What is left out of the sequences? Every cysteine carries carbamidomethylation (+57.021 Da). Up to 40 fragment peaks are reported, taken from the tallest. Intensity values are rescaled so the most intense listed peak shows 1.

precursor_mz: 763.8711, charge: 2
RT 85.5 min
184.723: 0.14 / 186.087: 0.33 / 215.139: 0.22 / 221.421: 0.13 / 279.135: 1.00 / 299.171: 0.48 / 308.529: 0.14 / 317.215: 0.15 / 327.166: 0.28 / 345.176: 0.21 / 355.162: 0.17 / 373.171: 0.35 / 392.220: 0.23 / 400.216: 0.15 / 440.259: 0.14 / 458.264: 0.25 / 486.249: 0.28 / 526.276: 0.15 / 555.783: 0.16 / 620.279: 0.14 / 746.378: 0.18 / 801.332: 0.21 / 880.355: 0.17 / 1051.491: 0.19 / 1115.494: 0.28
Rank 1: QGIITEEM[+15.9949]EYVAK (90%)
PTMs: oxidation on M8; Elemental formula: C66H107N15O24S; Bonds covered: 4 of 12; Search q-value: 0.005; From protein: Phosphomethylpyrimidine synthase (thiC, O67259); Position in protein: 24-36; Organism: Aquifex aeolicus; Order taken from the database: Q1-G2, T5-Y10, V11-K13
Interpreted peaks: b3 299.17 | b2 186.09 | y9 1115.49 | y9-CH4SO 1051.49 | y3 317.22

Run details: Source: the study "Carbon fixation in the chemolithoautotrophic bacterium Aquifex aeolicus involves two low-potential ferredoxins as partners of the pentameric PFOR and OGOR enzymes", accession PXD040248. Sample origin: Aquifex aeolicus. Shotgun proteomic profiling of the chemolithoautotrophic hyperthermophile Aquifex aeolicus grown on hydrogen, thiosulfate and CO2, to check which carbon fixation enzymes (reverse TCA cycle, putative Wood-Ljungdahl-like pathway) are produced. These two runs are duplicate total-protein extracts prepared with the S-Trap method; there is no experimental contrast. enzyme=trypsin. Fragmentation was carried out by HCD, with Q Exactive as the instrument.